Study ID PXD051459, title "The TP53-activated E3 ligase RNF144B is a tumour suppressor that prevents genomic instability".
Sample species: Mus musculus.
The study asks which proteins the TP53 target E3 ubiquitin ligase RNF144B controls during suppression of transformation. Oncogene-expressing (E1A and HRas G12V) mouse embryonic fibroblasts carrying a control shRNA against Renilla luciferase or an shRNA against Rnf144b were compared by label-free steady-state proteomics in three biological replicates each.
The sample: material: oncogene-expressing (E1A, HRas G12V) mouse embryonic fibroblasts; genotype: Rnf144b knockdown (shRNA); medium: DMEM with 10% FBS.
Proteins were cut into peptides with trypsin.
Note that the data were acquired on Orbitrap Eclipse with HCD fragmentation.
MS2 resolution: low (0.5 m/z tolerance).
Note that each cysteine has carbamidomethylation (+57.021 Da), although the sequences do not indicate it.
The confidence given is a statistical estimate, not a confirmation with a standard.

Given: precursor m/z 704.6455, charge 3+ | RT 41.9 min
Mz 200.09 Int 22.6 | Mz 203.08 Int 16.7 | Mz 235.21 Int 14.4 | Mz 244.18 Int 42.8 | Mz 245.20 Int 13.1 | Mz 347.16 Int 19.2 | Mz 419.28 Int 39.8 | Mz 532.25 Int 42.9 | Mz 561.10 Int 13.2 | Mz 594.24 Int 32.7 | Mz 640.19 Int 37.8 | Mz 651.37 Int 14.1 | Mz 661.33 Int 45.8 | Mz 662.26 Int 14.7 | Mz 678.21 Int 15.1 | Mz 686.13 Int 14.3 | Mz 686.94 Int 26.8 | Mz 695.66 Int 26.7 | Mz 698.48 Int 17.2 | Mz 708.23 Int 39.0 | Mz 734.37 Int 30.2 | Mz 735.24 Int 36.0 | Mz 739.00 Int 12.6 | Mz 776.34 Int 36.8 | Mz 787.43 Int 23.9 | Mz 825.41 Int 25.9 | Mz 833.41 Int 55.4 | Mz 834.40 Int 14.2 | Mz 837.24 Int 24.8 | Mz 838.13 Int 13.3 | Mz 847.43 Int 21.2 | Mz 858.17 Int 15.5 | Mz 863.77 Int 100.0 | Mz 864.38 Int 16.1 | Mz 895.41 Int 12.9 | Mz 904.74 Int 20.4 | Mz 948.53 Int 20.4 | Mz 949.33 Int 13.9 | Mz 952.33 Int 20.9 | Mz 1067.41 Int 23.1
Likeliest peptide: RYVLEDGPDDDENSCSLK (near certain, 99%)
Molecular formula: C86H134N24O36S
Monoisotopic mass: 2110.9113 Da
Mass error: +1.6 ppm
Matched intensity: 46%
Protein match: Tubulin-specific chaperone E (Tbce, Q8CIV8)
Location: 88-105
Species: Mus musculus
Observed mass: 2110.915 Da
Marked peaks: 347.16 = y3, 419.28 = b3 or y7++, 532.25 = b4, 594.24 = y5, 640.19 = y11++, 661.33 = b5, 662.26 = b5 iso1, 708.23 = y6, 776.34 = b6, 833.41 = b7, 834.40 = b7 iso1, 837.24 = y7, 838.13 = y7 iso1, 847.43 = y15++, 952.33 = y8, 1067.41 = y9